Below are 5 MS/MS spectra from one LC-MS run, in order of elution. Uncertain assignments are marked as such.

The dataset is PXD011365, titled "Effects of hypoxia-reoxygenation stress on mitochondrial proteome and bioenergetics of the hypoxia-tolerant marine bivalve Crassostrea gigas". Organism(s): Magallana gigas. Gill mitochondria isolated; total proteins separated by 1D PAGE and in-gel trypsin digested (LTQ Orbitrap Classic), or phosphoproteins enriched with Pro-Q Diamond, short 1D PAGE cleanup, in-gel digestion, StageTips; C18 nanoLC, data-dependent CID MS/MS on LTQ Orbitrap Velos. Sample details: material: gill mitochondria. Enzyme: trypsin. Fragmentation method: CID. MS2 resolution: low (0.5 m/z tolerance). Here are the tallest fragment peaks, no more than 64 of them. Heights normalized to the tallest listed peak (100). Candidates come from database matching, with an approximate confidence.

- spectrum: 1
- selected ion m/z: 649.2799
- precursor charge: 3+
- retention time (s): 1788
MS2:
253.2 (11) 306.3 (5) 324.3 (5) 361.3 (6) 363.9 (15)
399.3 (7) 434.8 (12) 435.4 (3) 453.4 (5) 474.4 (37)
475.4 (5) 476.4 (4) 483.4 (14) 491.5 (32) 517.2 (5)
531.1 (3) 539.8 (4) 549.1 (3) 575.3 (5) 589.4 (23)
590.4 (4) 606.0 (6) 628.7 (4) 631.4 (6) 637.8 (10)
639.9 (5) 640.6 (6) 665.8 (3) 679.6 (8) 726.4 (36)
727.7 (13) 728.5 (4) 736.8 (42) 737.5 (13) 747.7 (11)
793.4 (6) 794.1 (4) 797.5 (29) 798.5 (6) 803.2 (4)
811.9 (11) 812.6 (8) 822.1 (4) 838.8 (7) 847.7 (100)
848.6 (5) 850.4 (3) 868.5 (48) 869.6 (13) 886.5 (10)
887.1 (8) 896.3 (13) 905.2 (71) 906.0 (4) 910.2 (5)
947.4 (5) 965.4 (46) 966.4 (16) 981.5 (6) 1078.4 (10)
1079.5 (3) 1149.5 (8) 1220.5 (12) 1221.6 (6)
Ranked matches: {"HDAEN(-nh3)GENDIAAHDIGER": 0.55, "HDAENGEN(-nh3)DIAAHDIGER": 0.15, "another sequence or form": 0.30}
These differ only in where the modification sits.
Neutral mass: 1944.818 Da
Explained peaks for the leading candidate:
* 253.2 = b2
* 324.3 = b3
* 361.3 = y3
* 363.9 = y6^2
* 399.3 = y7^2
* 434.8 = y8^2
* 474.4 = y4
* 475.4 = y4 iso1
* 483.4 = b9^2
* 491.5 = y9^2
* 549.1 = y10^2
* 575.3 = b11^2
* 589.4 = y5
* 590.4 = y5 iso1
* 606.0 = y11^2
* 726.4 = y6
* 736.8 = b14^2
* 747.7 = y14^2
* 793.4 = b15^2
* 797.5 = y7
* 798.5 = y7 iso1
* 811.9 = y15^2
* 822.1 = b16^2
* 847.7 = y16^2
* 850.4 = b8
* 868.5 = y8
* 869.6 = y8 iso1
* 886.5 = b17^2
* 905.2 = y17^2
* 947.4 = b9-H2O
* 965.4 = b9
* 966.4 = b9 iso1
* 981.5 = y9
* 1078.4 = b10
* 1079.5 = b10 iso1
* 1149.5 = b11
* 1220.5 = b12
* 1221.6 = b12 iso1

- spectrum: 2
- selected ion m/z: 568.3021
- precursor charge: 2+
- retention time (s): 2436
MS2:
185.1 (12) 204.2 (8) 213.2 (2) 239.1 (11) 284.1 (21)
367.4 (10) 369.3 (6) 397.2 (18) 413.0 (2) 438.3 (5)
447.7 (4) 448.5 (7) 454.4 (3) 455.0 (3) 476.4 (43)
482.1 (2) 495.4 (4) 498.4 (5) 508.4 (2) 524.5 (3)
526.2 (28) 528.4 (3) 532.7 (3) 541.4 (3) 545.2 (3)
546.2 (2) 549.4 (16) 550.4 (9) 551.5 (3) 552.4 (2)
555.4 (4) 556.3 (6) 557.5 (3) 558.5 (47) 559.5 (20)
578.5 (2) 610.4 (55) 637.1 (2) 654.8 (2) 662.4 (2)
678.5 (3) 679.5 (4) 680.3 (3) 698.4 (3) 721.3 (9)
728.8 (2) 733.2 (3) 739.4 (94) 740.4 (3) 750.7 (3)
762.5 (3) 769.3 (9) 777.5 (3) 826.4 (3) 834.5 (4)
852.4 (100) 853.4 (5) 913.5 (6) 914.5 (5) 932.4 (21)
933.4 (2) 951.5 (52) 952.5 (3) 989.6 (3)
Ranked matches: {"ALVLEN(deam)GAYGK": 0.99}
Calculated mass: 1134.5921 Da
Explained intensity: 71%
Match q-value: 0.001
Neutral mass: 1134.590 Da
Explained peaks:
* 185.1 = b2
* 204.2 = y2
* 284.1 = b3
* 367.4 = y3
* 369.3 = a4
* 397.2 = b4
* 438.3 = y4
* 476.4 = y9^2
* 495.4 = y5
* 508.4 = b5-H2O
* 526.2 = b5
* 610.4 = y6
* 698.4 = b7
* 721.3 = y7-H2O
* 739.4 = y7
* 740.4 = y7 iso1
* 769.3 = b8
* 834.5 = y8-H2O
* 852.4 = y8
* 853.4 = y8 iso1
* 932.4 = b9
* 951.5 = y9
* 952.5 = y9 iso1
* 989.6 = b10

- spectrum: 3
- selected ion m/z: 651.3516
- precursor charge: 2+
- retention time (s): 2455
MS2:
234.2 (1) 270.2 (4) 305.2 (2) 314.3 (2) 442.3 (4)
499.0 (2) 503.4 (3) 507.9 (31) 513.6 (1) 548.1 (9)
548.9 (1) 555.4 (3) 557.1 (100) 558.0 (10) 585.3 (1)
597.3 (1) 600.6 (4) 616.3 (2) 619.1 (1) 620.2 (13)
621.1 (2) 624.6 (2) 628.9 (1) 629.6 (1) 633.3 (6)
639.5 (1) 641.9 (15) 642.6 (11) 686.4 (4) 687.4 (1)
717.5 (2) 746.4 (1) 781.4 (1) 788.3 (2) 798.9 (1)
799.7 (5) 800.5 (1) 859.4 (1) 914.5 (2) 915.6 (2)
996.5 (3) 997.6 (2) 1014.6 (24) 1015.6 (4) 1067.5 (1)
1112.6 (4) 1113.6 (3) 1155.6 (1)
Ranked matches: {"STVPEATLDIQK": 0.99}
Calculated mass: 1300.6874 Da
Explained intensity: 67%
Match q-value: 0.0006
Neutral mass: 1300.689 Da
Termini: one end was not made by the enzyme
Explained peaks:
* 270.2 = b3-H2O
* 503.4 = y4
* 507.9 = y9^2
* 557.1 = y10^2
* 641.9 = precursor-H2O^2
* 686.4 = b7
* 687.4 = b7 iso1
* 717.5 = y6
* 799.7 = b8
* 800.5 = b8 iso1
* 914.5 = b9
* 915.6 = b9 iso1
* 996.5 = y9-H2O
* 1014.6 = y9
* 1015.6 = y9 iso1

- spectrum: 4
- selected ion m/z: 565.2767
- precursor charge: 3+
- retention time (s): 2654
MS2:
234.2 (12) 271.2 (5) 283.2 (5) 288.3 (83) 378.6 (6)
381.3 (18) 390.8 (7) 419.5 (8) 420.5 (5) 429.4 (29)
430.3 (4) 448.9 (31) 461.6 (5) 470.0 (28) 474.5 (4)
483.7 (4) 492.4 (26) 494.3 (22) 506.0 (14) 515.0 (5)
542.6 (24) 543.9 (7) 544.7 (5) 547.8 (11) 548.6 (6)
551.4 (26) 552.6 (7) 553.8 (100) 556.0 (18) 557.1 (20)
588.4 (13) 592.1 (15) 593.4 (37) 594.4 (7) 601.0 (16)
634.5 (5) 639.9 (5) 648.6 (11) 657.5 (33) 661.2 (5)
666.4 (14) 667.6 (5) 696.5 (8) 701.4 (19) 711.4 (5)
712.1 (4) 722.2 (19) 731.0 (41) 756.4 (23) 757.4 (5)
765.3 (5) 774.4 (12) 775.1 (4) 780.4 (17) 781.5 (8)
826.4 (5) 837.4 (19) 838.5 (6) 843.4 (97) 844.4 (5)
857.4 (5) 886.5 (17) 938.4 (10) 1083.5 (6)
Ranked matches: {"HVQEVYTGNN(deam)GIFSK": 0.95}
Calculated mass: 1692.8107 Da
Explained intensity: 44%
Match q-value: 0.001
Neutral mass: 1692.808 Da
Explained peaks:
* 234.2 = y2
* 381.3 = y3
* 390.8 = y7^2
* 419.5 = y8^2
* 429.4 = b7^2
* 448.9 = b8-H2O^2
* 470.0 = y9^2
* 494.3 = b4 or y4
* 506.0 = b9-H2O^2
* 515.0 = b9^2
* 551.4 = y5 or y10^2
* 593.4 = b5
* 594.4 = b5 iso1
* 601.0 = y11^2 or b11^2
* 657.5 = b12^2
* 666.4 = y6
* 667.6 = y6 iso1
* 731.0 = b13^2
* 756.4 = b6
* 757.4 = b6 iso1
* 774.4 = b14^2
* 780.4 = y7
* 781.5 = y7 iso1
* 837.4 = y8
* 838.5 = y8 iso1
* 857.4 = b7
* 938.4 = y9
* 1083.5 = y10-H2O

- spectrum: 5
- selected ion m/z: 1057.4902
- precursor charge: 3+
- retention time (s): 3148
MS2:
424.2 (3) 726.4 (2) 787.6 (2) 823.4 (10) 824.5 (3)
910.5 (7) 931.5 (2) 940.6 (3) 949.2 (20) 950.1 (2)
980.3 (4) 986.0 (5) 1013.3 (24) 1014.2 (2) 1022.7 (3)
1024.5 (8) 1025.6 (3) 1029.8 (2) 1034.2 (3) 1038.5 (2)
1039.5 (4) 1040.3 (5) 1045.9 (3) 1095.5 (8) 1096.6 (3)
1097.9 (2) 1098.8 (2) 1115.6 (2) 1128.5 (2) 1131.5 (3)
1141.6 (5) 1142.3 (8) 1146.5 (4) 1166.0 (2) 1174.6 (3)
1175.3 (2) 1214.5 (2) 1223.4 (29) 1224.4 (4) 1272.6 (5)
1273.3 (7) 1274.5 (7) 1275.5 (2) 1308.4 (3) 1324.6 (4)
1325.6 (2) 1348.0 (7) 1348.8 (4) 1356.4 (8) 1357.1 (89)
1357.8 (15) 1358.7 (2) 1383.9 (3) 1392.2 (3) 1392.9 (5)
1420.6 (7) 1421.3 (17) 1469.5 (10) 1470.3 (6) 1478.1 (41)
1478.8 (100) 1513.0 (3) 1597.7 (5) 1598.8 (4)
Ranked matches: {"SQN(deam)GAPAVYSAVKPSDSWTQANSPTGYEEK": 0.95}
Calculated mass: 3169.4476 Da
Explained intensity: 49%
Neutral mass: 3169.449 Da
Explained peaks:
* 787.6 = b16^2
* 823.4 = y7
* 824.5 = y7 iso1
* 910.5 = y8
* 949.2 = y17^2
* 1013.3 = y18^2
* 1024.5 = y9
* 1025.6 = y9 iso1
* 1038.5 = b20^2
* 1095.5 = y10
* 1096.6 = y10 iso1
* 1128.5 = b12-H2O
* 1141.6 = y21^2
* 1146.5 = b12
* 1174.6 = b23^2
* 1272.6 = y23^2
* 1308.4 = y24^2
* 1324.6 = y12
* 1325.6 = y12 iso1
* 1357.1 = y25^2
* 1392.2 = y26^2
* 1420.6 = y27^2
* 1469.5 = y28-H2O^2 or y28-NH3^2
* 1478.1 = y28^2
* 1597.7 = y14
* 1598.8 = y14 iso1